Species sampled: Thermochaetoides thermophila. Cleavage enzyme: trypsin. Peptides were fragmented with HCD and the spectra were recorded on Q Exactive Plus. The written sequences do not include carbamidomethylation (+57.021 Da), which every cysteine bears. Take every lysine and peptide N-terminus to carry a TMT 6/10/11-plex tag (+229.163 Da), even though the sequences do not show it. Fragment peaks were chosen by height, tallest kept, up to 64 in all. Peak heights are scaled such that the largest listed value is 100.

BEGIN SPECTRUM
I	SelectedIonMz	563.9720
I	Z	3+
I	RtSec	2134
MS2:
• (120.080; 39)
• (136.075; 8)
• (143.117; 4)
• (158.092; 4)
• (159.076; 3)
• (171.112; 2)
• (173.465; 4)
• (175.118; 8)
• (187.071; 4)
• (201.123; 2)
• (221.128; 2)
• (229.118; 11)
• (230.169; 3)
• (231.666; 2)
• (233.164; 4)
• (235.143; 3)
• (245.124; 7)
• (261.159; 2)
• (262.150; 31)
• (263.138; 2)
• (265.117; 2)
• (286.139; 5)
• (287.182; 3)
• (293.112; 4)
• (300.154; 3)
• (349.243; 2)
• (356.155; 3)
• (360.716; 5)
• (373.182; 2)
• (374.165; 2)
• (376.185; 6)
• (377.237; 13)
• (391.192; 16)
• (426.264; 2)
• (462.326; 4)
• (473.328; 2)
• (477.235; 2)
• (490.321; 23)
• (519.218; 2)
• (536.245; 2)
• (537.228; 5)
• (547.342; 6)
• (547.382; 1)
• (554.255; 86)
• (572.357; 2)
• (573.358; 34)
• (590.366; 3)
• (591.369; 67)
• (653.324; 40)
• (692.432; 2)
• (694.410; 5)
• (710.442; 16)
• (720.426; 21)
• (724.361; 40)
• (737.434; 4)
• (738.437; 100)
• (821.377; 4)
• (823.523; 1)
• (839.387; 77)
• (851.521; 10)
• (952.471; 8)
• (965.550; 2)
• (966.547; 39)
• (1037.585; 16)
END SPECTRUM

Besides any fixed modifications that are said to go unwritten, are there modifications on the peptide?
No, none to report.

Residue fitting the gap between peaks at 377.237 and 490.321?
Delta = 113.084; match: leucine or isoleucine (L/I) (residue mass 113.084).

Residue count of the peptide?
Residues: 12.

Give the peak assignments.
120.080 [imm F], 136.075 [imm Y], 143.117 [int(AV-CO)], 158.092 [y1-NH3+], 159.076 [int(DA-CO)], 171.112 [int(AV)], 175.118 [y1+], 187.071 [int(DA)], 201.123 [int(ID-CO)], 229.118 [int(ID)], 230.169 [intact tag], 233.164 [int(FI-CO)], 235.143 [int(VY-CO)], 245.124 [y2-NH3+], 261.159 [int(FI)], 262.150 [y2+], 263.138 [int(VY)], 265.117 [int(YE-CO)], 286.139 [int(DAV)], 293.112 [int(YE)], 300.154 [int(IDA)], 349.243 [a1+], 373.182 [y3-H2O+], 374.165 [y3-NH3+], 376.185 [int(FID)], 377.237 [b1+], 391.192 [y3+], 462.326 [a2+], 477.235 [int(TFID)], 490.321 [b2+], 536.245 [y4-H2O+], 537.228 [y4-NH3+], 554.255 [y4+], 573.358 [b3-H2O+], 591.369 [b3+], 653.324 [y5+], 710.442 [a4+], 720.426 [b4-H2O+], 724.361 [y6+], 738.437 [b4+], 821.377 [y7-H2O+], 823.523 [a5+], 839.387 [y7+], 851.521 [b5+], 952.471 [y8+], 966.547 [b6+], 1037.585 [b7+]

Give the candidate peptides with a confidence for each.
FITFIDAVYESR
Confidence: 99%

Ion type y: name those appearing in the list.
y1, y2, y3, y4, y5, y6, y7 and y8.